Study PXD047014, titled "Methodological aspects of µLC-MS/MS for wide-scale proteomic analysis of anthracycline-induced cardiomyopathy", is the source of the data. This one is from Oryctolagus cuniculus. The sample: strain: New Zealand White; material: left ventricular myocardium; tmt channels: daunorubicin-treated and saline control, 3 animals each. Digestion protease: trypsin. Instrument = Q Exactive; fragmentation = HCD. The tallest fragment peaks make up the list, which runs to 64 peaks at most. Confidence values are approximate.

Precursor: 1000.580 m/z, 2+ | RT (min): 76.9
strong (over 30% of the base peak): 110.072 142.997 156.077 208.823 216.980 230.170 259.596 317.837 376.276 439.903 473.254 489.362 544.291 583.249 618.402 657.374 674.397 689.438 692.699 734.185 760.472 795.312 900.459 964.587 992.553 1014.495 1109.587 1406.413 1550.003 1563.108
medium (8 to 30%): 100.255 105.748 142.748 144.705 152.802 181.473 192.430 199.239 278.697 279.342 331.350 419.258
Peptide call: (+229.16)-ENALQDNILAAELK(+229.16) (near certain, 99%)
Molecular formula: C82[13C]8H152N20[15N]2O28; Theoretical neutral mass: 1999.1356 Da; Intensity explained: 41%; Bonds covered: 10 of 13; Order taken from the database: E1-N2, Q5-D6
Fragment annotation:
230.170	tag ion
376.276	y1+
473.254	b2+
489.362	y2+
544.291	b3+
618.402	y3+
657.374	b4+
689.438	y4+
760.472	y5+
900.459	b6+
1014.495	b7+
1109.587	b8-H2O+